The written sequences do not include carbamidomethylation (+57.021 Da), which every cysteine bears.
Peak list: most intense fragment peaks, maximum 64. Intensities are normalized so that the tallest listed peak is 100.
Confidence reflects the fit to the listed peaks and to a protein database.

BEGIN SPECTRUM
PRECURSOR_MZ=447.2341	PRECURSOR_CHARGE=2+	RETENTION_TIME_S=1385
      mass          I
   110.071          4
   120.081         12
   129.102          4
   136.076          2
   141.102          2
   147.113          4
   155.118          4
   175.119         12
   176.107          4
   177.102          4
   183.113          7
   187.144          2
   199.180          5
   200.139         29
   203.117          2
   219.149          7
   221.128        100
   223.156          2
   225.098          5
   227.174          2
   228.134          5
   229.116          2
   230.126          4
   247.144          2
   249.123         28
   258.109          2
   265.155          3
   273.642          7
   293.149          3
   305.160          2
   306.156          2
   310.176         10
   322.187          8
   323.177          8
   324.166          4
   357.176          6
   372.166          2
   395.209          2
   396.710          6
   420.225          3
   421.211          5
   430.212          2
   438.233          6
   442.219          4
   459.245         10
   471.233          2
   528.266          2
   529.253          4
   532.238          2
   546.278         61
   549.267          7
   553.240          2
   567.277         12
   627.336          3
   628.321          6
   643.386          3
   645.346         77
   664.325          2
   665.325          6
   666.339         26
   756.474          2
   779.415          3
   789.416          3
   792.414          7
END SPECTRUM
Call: TFVSHFR
Estimated confidence: 0.99
Mods: none; Monoisotopic mass: 892.4555 Da; Mass error: -2.1 ppm; Bond coverage: 6 of 6; Precursor neutral mass: 892.454 Da; Order not shown by the fragments: none
Matched peaks: 110.071 is imm. H | 120.081 is imm. F | 175.119 is y1 | 219.149 is int FV-CO | 221.128 is a2 | 225.098 is int SH | 247.144 is int FV | 249.123 is b2 | 273.642 is y4²⁺ | 305.160 is y2-NH3 | 306.156 is int VSH-H2O | 322.187 is y2 | 323.177 is y5²⁺ | 324.166 is int VSH | 372.166 is int SHF | 396.710 is y6²⁺ | 438.233 is parent-H2O²⁺ | 442.219 is y3-NH3 | 459.245 is y3 | 471.233 is int FVSH | 528.266 is y4-H2O | 529.253 is y4-NH3 | 546.278 is y4 | 627.336 is y5-H2O | 628.321 is y5-NH3 | 645.346 is y5 | 792.414 is y6

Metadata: Recorded for this sample: run type: standard. The experiment used HCD for fragmentation. Origin: chemical peptide synthesis.